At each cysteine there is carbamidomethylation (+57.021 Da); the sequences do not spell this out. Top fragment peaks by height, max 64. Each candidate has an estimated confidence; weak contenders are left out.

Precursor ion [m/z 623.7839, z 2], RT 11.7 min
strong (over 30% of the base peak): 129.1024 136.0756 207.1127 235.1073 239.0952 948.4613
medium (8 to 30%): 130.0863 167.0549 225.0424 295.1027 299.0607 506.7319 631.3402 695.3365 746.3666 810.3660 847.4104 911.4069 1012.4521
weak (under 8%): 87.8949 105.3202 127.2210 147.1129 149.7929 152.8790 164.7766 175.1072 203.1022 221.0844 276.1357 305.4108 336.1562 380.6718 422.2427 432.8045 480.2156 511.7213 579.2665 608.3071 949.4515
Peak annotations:
* 147.1129 = y1 +K
* 422.2427 = y3 +M(+15.99)K
* 608.3071 = y5 +GE
* 695.3365 = y6 +S
* 810.3660 = y7 +D
* 911.4069 = y8 +T
* 1012.4521 = y9 +T
* 506.7319 = y9(2+)
* 235.1073 = b2 +AY
* 336.1562 = b3 +T
* 129.1024 = y1-H2O
* 130.0863 = y1-NH3
* 631.3402 = y6-CH4SO
* 746.3666 = y7-CH4SO
* 847.4104 = y8-CH4SO
* 948.4613 = y9-CH4SO
* 579.2665 = y10-H2O(2+)
* 207.1127 = a2
* 175.1072 = int(TT-CO)
* 203.1022 = int(TT)
* 276.1357 = int(M(+15.99)K)
* 136.0756 = immonium Y
Top hit: AYTTDSGEM(+15.99)KK
Confidence: 0.99
Modifications: oxidation on M9 | Elemental formula: C51H83N13O21S | Calculated monoisotopic mass: 1245.5547 Da | Share of listed intensity explained: 77% | Bonds covered: 7 of 10 | Neutral mass: 1245.553 Da | Residues whose order the peaks leave open: A1-Y2, G7-E8, M9-K10

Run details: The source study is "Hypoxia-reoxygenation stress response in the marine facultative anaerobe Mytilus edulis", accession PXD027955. In terms of species, the sample is from Mytilus edulis. Sample details: material: digestive gland mitochondria; extract: phosphoprotein enrichment; treatment: normoxic control. Digestion protease: trypsin. MS instrument: Q Exactive.